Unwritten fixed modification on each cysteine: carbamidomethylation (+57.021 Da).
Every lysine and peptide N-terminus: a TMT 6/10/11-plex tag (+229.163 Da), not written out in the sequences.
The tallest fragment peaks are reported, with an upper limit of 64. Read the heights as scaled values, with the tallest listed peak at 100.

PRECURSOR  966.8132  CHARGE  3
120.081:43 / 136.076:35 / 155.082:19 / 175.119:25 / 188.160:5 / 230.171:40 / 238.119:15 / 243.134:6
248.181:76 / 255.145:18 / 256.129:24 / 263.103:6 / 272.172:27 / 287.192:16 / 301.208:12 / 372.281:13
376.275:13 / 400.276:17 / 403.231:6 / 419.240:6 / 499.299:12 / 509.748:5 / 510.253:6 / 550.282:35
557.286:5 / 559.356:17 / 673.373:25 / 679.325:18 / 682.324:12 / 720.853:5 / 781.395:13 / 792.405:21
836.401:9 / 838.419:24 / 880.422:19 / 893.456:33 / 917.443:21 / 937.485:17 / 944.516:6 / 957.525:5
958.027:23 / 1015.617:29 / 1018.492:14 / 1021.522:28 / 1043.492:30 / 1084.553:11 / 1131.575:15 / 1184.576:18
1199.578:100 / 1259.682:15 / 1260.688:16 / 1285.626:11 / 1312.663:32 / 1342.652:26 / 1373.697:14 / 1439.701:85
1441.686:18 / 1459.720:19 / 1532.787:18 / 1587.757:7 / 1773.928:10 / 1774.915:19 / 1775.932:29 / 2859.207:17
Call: GVYSSDVFDIFPGTYQTLEMFPR
Reliability: 99%
Mods: only the fixed ones
Chemical formula: C132[13C]4H197N28[15N]O39S
Calculated monoisotopic mass: 2897.4149 Da
Mass error: +1.0 ppm
Bonds covered: 18 of 22
Protein match: Ceruloplasmin (CP, P00450)
Position in protein: 1009-1031
Stretches of unproven order: V2-D6
Matched peaks:
* 120.081 = Imm-F
* 136.076 = Imm-Y
* 155.082 = internal-PG
* 175.119 = y1
* 230.171 = whole tag
* 238.119 = internal-PGT-H2O
* 243.134 = internal-LE
* 255.145 = y2-NH3
* 256.129 = internal-PGT
* 263.103 = internal-FD
* 272.172 = y2
* 287.192 = b1
* 419.240 = y3
* 550.282 = y4
* 679.325 = y5
* 792.405 = y6
* 838.419 = b6
* 893.456 = y7
* 937.485 = b7
* 1021.522 = y8
* 1084.553 = b8
* 1184.576 = y9
* 1199.578 = b9
* 1285.626 = y10
* 1312.663 = b10
* 1342.652 = y11
* 1439.701 = y12
* 1459.720 = b11

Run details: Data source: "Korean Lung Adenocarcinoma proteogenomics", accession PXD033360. The sample was taken from Homo sapiens. Experimental condition: material: lung tissue; clinical group: never-smoker lung adenocarcinoma without EGFR or ALK alteration; extract: tryptic peptides, high-pH reversed-phase fraction, global proteome; fraction: 11. Protease used: trypsin. The instrument was Q Exactive, and the fragmentation method was HCD.